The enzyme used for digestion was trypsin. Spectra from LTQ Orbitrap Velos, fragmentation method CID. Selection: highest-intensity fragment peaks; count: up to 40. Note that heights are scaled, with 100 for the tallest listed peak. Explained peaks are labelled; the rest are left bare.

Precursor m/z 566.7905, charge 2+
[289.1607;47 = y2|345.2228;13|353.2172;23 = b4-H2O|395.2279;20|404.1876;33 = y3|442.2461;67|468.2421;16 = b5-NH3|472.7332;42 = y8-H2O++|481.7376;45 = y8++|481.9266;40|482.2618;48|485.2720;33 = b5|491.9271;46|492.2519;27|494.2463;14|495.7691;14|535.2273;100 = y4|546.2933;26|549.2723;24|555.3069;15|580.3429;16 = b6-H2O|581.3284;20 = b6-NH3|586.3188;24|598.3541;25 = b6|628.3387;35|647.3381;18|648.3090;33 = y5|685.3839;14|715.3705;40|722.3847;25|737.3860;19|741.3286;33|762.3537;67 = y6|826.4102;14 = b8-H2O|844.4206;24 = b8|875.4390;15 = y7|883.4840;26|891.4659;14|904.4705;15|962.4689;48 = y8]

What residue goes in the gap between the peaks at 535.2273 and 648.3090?
A difference of 113.0817 is observed; it matches leucine or isoleucine (L/I), residue mass 113.0841.

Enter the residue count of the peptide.
It contains 10 residues.

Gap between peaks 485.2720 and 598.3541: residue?
A gap of 113.0821 fits leucine or isoleucine (L/I), residue mass 113.0841.

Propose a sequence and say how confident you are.
VASLNIMDNR
Assignment confidence: confident
Competing matches: nothing close